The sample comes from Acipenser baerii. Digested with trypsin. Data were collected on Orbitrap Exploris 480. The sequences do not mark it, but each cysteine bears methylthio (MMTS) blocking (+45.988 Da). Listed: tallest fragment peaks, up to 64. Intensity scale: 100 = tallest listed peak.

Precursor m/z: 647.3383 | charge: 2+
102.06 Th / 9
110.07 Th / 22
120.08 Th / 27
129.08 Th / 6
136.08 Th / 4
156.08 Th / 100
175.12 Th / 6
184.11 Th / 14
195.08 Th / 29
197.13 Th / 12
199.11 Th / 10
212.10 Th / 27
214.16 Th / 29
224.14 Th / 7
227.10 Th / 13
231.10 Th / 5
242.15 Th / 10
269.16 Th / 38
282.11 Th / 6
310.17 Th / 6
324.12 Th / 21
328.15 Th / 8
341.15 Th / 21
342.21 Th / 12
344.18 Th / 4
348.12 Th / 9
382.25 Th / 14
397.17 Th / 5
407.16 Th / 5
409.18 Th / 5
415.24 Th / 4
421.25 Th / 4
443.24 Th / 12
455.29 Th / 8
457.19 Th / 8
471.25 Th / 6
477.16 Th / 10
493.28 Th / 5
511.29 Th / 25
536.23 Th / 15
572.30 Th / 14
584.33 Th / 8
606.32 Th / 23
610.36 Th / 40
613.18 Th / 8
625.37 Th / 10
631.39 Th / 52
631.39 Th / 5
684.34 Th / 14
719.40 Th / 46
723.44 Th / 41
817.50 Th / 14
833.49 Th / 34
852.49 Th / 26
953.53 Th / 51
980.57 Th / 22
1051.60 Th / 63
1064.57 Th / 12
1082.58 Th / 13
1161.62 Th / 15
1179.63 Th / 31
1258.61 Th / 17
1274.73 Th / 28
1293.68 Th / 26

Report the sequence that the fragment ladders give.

The neutral mass is 1292.662 Da for the 2+ precursor at m/z 647.3383.

Start at 19.018 (water plus a proton) and follow the y series from the C-terminus:
y1 156.08: +137.06 = H
y2 269.16: +113.08 = L/I
y3 382.25: +113.09 = L/I
y4 511.29: +129.04 = E
y5 610.36: +99.07 = V
y6 723.44: +113.08 = L/I
y7 852.49: +129.05 = E
y8 953.53: +101.04 = T
y9 1082.58: +129.05 = E
y10 1179.63: +97.05 = P
Whole peptide (MH+) minus the last y ion: 114.04 = N

For the matched peptide, NPETEIVEILH, the calculated mass is 1292.661 Da. The ladders do not distinguish L from I.

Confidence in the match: almost certain
What each peak is: 156.08 -> y1, 269.16 -> y2, 382.25 -> y3, 511.29 -> y4, 610.36 -> y5, 723.44 -> y6, 852.49 -> y7, 953.53 -> y8, 1082.58 -> y9, 1179.63 -> y10, 212.10 -> b2, 493.28 -> y4-H2O, 1064.57 -> y9-H2O, 1161.62 -> y10-H2O, 195.08 -> b2-NH3, 324.12 -> b3-NH3, 184.11 -> a2, 1293.68 -> prec, 199.11 -> internal-PE-CO, 227.10 -> internal-PE, 231.10 -> internal-ET, 328.15 -> internal-PET, 344.18 -> internal-TEI, 455.29 -> internal-IVEI, 457.19 -> internal-PETE, 471.25 -> internal-EIVE, 102.06 -> E immonium, 110.07 -> H immonium